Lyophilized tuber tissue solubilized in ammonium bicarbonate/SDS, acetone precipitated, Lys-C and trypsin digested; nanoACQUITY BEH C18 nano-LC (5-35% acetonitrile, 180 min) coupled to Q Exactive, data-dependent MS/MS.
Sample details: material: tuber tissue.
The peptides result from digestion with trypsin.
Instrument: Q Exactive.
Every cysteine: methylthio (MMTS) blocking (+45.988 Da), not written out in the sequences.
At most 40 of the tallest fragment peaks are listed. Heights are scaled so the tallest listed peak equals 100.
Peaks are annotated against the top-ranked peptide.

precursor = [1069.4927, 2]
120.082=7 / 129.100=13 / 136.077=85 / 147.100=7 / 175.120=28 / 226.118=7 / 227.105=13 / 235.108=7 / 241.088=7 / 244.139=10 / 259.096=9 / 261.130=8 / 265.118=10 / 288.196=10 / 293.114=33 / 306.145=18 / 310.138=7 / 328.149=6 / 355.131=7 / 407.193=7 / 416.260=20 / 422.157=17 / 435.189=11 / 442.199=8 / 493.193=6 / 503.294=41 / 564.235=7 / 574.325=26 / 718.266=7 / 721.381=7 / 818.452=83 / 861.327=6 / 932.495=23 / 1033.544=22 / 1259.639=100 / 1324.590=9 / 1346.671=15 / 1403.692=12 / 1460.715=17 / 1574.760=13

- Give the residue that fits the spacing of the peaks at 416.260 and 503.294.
  Measured gap 87.034 versus residue mass 87.032: a match to serine (S).

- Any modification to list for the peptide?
  No modification to report.

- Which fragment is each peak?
  - 175.12: y1
- 416.26: y4
- 503.29: y5
- 574.33: y6
- 818.45: y8
- 932.50: y9
- 1033.54: y10
- 1259.64: y12
- 1346.67: y13
- 1403.69: y14
- 1460.72: y15
- 1574.76: y16
- 306.15: b3
- 435.19: b4
- 564.24: b5
- 718.27: b7-17
- 407.19: a4
- 227.11: internal PE
- 235.11: internal AY
- 265.12: internal YE-28
- 293.11: internal YE
- 310.14: internal PET-18
- 328.15: internal PET
- 422.16: internal YEE
- 493.19: internal AYEE
- 120.08: immonium F
- 136.08: immonium Y

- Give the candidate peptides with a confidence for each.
  AAYEENGGSPETNPFASGAIR (high, 99%)

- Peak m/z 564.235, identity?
  For m/z 564.235, the assignment is b5: the first 5 residues (AAYEE), charge 1+.

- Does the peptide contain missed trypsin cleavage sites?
  Zero missed sites.